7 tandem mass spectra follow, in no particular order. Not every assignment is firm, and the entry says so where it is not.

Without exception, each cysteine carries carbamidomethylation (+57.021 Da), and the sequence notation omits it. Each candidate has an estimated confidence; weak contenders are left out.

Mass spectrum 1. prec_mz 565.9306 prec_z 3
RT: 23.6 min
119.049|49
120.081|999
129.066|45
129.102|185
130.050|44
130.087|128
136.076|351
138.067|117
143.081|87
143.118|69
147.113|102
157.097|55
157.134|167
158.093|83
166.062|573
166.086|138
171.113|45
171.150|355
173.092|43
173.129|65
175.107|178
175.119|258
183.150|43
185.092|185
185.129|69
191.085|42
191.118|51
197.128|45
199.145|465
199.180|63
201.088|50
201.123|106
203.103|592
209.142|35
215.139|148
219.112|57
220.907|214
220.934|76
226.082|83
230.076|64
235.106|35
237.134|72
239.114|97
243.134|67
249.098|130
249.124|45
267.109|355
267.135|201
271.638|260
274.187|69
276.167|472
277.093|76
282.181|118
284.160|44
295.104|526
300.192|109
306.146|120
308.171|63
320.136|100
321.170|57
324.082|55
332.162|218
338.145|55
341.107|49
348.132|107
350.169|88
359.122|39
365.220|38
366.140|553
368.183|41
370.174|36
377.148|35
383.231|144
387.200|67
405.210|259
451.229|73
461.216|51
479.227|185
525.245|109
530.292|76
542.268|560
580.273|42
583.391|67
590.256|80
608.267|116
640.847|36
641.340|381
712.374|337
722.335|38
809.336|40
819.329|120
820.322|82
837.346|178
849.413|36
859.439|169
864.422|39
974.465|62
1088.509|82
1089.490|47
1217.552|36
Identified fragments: 120.081 is immonium F, 138.067 is a1, 143.118 is internal-AV-28, 157.134 is internal-AL-28, 158.093 is y1-17, 166.062 is b1, 171.113 is internal-AV, 173.092 is internal-EA-28, 175.119 is y1, 185.129 is internal-AL, 191.118 is internal-FA-28, 201.088 is internal-EA, 209.142 is internal-VH-28, 215.139 is internal-LE-28, 219.112 is internal-FA, 230.076 is internal-ND, 237.134 is internal-VH, 243.134 is internal-LE, 267.109 is a2, 271.638 is y4(2+), 276.167 is y2, 277.093 is b2-18, 295.104 is b2, 308.171 is internal-AVH, 321.170 is y5(2+), 338.145 is a3, 341.107 is internal-END-18, 348.132 is b3-18, 359.122 is internal-END, 366.140 is b3, 377.148 is internal-NDF, 387.200 is y3-18, 405.210 is y3, 451.229 is a4, 461.216 is b4-18, 479.227 is b4, 525.245 is y4-17, 542.268 is y4, 580.273 is a5, 590.256 is b5-18, 608.267 is b5, 641.340 is y5, 712.374 is y6, 819.329 is b7-18, 820.322 is b7-17, 837.346 is b7, 859.439 is y7, 974.465 is y8, 1088.509 is y9, 1217.552 is y10
Possible sequences:
- [Formyl]-HEALENDFAVHETR - highly likely, 90%
Modifications: formylation on the N-terminus
Explained intensity: 60%
Bond coverage: 13 of 13
Precursor neutral mass: 1694.770 Da

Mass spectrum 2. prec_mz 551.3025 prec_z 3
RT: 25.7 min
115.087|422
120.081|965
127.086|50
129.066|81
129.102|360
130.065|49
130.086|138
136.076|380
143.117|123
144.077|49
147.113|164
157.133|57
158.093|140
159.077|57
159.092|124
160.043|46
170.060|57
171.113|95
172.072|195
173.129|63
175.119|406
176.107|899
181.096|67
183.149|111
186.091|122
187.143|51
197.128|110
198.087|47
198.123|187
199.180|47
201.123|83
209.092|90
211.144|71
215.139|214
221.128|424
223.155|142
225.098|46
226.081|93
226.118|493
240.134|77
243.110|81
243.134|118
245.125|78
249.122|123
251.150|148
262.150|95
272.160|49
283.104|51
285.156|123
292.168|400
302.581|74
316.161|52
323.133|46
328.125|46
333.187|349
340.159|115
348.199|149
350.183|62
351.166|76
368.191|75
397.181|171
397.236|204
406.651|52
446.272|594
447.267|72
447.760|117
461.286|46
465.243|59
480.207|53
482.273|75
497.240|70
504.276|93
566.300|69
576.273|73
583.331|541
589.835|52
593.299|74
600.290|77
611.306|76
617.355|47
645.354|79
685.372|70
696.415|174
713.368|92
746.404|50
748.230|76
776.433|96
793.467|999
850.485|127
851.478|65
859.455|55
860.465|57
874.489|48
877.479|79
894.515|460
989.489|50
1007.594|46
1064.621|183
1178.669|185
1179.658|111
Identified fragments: 120.081 is immonium F, 143.117 is internal-GI-28, 144.077 is internal-NG-28, 158.093 is y1-17, 159.077 is internal-AS, 171.113 is internal-GI, 172.072 is internal-NG, 175.119 is y1, 183.149 is internal-PL-28, 187.143 is internal-IT-28, 197.128 is internal-IT-18, 198.123 is internal-PQ-28, 211.144 is internal-PL, 215.139 is internal-IT, 221.128 is a2, 223.155 is internal-LH-28, 226.118 is internal-PQ, 243.110 is internal-QN, 245.125 is y2-17, 249.122 is b2, 251.150 is internal-LH, 262.150 is y2, 272.160 is internal-GIT, 285.156 is internal-NGI, 292.168 is y5(2+), 316.161 is y3-17, 333.187 is y3, 340.159 is internal-PQN, 397.181 is internal-PQNG, 397.236 is y7(2+), 446.272 is y4, 447.760 is y8(2+), 461.286 is internal-PLHI, 566.300 is y5-17, 583.331 is y5, 589.835 is y11(2+), 645.354 is y12-17(2+), 696.415 is y6, 776.433 is y7-17, 793.467 is y7, 877.479 is y8-17, 894.515 is y8, 1007.594 is y9, 1064.621 is y10, 1178.669 is y11
Possible sequences:
- FTPQNGITPLHIASR - almost certain, 99%
Modifications: none
Explained intensity: 62%
Bond coverage: 12 of 14
Precursor neutral mass: 1650.886 Da

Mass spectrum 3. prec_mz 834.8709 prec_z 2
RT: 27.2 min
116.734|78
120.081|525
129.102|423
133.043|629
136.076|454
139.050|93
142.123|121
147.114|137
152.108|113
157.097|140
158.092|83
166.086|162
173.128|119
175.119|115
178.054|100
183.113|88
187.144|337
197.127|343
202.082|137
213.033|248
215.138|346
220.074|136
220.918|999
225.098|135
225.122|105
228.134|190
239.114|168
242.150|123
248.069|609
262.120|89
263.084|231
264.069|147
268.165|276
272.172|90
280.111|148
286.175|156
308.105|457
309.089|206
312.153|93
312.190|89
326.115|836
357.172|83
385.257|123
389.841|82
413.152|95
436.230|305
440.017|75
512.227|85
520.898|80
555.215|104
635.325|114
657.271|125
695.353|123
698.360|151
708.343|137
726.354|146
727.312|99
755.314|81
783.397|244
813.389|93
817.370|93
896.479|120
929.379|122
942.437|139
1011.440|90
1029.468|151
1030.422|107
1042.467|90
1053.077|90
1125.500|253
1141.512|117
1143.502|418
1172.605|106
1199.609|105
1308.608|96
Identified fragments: 120.081 is immonium F, 133.043 is immonium C(cam), 166.086 is y1, 187.144 is a2, 197.127 is b2-18, 215.138 is b2, 268.165 is b3-18, 286.175 is b3, 308.105 is y2-18, 326.115 is y2, 413.152 is y3, 698.360 is a7, 708.343 is b7-18, 726.354 is b7, 727.312 is y6, 813.389 is b8, 942.437 is b9, 1011.440 is b10-18, 1029.468 is b10, 1125.500 is b11-18, 1143.502 is b11
Possible sequences:
- LTAMATHSESNLSCF - almost certain, 99%
Modifications: only the fixed ones
Explained intensity: 40%
Bond coverage: 10 of 14
Precursor neutral mass: 1667.727 Da

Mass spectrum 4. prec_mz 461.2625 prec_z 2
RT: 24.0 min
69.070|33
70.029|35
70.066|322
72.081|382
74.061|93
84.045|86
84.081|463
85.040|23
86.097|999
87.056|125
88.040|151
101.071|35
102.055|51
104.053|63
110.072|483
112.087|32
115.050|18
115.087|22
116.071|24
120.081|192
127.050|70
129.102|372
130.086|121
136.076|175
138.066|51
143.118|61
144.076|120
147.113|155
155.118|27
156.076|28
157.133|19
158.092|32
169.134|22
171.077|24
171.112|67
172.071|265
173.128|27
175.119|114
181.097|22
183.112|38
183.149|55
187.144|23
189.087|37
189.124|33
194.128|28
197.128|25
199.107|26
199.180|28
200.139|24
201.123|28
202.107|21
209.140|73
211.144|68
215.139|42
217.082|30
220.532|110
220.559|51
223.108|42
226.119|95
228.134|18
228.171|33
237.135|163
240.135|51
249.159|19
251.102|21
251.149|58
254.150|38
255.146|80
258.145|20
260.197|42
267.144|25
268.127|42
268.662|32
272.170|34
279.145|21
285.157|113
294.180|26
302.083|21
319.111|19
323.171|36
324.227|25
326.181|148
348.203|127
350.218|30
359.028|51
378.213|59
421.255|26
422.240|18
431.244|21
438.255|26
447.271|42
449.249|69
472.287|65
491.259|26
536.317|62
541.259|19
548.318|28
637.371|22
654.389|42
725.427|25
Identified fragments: 70.066 is immonium P, 72.081 is immonium V, 74.061 is immonium T, 86.097 is immonium L/I, 87.056 is a1, 110.072 is immonium H, 144.076 is a2, 171.112 is y2-18, 172.071 is b2, 189.124 is y2, 267.144 is b3-18, 268.127 is b3-17, 268.662 is y5(2+), 285.157 is b3, 326.181 is y3, 348.203 is internal-PLH, 350.218 is internal-LHV, 421.255 is y4-18, 447.271 is internal-PLHV, 449.249 is internal-TPLH, 536.317 is y5, 637.371 is y6
Possible sequences:
- NGLTPLHVA - less likely, 30%
- anything else - more likely than not, 70%
Precursor neutral mass: 920.510 Da

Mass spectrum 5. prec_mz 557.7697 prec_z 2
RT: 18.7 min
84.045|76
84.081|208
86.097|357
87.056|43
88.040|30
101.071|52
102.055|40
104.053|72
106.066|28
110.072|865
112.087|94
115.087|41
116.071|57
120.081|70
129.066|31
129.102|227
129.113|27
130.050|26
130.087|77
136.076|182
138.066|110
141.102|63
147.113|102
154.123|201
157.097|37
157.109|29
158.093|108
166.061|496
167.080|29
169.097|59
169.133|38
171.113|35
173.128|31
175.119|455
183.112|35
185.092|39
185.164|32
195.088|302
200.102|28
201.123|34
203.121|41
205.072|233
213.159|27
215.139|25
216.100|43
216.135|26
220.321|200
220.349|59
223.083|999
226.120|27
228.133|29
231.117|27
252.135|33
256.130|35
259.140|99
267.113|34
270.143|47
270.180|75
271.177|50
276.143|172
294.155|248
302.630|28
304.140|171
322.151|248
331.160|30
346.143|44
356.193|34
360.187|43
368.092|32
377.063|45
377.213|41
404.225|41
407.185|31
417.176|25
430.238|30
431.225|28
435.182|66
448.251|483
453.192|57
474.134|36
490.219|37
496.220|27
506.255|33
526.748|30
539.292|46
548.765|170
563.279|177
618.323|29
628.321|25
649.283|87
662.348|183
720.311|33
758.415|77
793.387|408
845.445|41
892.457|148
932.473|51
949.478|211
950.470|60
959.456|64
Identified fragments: 88.040 is immonium D, 104.053 is immonium M, 110.072 is immonium H, 112.087 is immonium R-17, 129.102 is internal-GV-28, 129.113 is immonium R, 138.066 is a1, 157.097 is internal-GV, 157.109 is y1-18, 158.093 is y1-17, 166.061 is b1, 175.119 is y1, 195.088 is a2, 203.121 is internal-VM-28, 205.072 is b2-18, 223.083 is b2, 231.117 is internal-VM, 259.140 is y2-17, 294.155 is a3, 304.140 is b3-18, 322.151 is b3, 346.143 is internal-MVD, 360.187 is y3-17, 377.213 is y3, 430.238 is y4-18, 431.225 is y4-17, 435.182 is b4-18, 448.251 is y4, 453.192 is b4, 548.765 is prec-18(2+), 563.279 is y5, 662.348 is y6, 720.311 is b7-18, 793.387 is y7, 892.457 is y8, 949.478 is y9
Possible sequences:
- [Formyl]-HGVMVDATTR - highly likely, 90%
Modifications: formylation on the N-terminus
Explained intensity: 65%
Bond coverage: 8 of 9
Precursor neutral mass: 1113.525 Da

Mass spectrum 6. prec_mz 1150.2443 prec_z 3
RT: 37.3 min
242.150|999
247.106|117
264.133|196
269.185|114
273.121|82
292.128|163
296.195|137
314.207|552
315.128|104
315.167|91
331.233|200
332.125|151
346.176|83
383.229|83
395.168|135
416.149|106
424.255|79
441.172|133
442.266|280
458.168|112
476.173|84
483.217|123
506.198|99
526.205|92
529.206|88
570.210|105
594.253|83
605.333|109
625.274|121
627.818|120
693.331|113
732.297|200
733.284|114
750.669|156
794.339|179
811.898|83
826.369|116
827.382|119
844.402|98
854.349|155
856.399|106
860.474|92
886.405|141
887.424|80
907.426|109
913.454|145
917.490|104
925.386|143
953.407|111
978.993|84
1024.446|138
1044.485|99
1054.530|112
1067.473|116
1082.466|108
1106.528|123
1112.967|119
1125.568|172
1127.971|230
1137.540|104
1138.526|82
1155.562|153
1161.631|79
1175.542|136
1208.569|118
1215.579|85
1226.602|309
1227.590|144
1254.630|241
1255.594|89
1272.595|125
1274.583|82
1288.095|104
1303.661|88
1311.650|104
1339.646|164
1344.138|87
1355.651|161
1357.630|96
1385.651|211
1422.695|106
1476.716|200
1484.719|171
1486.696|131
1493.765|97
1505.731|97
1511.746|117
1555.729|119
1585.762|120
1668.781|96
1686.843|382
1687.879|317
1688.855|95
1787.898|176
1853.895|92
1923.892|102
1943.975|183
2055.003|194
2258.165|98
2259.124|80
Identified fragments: 273.121 is internal-SAN, 296.195 is b3-18, 314.207 is b3, 315.128 is internal-NAE, 315.167 is internal-SVQ, 332.125 is internal-AEM, 395.168 is internal-EGHA, 424.255 is b4-18, 442.266 is b4, 605.333 is b5, 1067.473 is y10-17, 1137.540 is y11-18, 1138.526 is y11-17, 1155.562 is y11, 1208.569 is y12-18, 1226.602 is y12, 1311.650 is b26(2+), 1339.646 is y13, 1385.651 is y28-17(2+), 1422.695 is y29(2+), 1476.716 is y14, 1505.731 is b15, 1686.843 is y16, 1787.898 is y17, 1943.975 is y19, 2055.003 is y20-17, 2258.165 is y22
Possible sequences:
- SLLQYGGSANAESVQGVTPLHLAAQEGHAEMVAL - highly likely, 90%
Modifications: none
Explained intensity: 31%
Bond coverage: 12 of 33
Precursor neutral mass: 3447.711 Da

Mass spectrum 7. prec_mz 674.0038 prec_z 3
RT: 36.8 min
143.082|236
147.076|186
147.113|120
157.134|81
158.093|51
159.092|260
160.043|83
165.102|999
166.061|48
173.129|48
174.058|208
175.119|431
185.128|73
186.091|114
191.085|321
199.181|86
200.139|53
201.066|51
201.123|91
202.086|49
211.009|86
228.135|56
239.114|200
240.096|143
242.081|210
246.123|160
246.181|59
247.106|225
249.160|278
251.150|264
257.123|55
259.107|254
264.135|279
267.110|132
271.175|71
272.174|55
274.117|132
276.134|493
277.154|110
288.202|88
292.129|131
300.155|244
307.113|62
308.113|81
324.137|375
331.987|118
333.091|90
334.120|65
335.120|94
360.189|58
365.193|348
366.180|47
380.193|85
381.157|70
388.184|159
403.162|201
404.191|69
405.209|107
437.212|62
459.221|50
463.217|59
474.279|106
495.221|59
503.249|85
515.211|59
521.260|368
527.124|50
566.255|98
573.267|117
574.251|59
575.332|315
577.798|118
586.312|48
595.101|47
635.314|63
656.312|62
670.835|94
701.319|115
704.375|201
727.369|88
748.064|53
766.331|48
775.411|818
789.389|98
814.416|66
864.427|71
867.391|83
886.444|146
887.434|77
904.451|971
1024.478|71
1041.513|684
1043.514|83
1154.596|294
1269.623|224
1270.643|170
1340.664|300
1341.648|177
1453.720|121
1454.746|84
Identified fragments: 157.134 is internal-LA-28, 158.093 is y1-17, 159.092 is immonium W, 175.119 is y1, 185.128 is internal-LA, 239.114 is internal-HE-28, 249.160 is internal-YL-28, 251.150 is internal-LH, 257.123 is internal-QQ, 259.107 is b2-17, 264.135 is internal-QY-28, 267.110 is internal-HE, 271.175 is y2-17, 276.134 is b2, 277.154 is internal-YL, 288.202 is y2, 292.129 is internal-QY, 300.155 is internal-LAD, 366.180 is internal-DLH, 380.193 is internal-LHE, 404.191 is b3, 437.212 is internal-ADLH, 463.217 is internal-YLAD, 474.279 is y3, 495.221 is internal-DLHE, 521.260 is y8(2+), 575.332 is y4, 577.798 is y9(2+), 635.314 is y10(2+), 670.835 is y11(2+), 704.375 is y5, 727.369 is y12(2+), 775.411 is y6, 864.427 is y14-17(2+), 886.444 is y7-18, 887.434 is y7-17, 904.451 is y7, 1024.478 is y8-17, 1041.513 is y8, 1154.596 is y9, 1269.623 is y10, 1340.664 is y11
Possible sequences:
- FQQYLADLHEAETWIR - almost certain, 99%
Modifications: none
Explained intensity: 54%
Bond coverage: 14 of 15
Precursor neutral mass: 2018.990 Da

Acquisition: The enzyme used for digestion was trypsin. Run on Q Exactive HF, fragmented with HCD.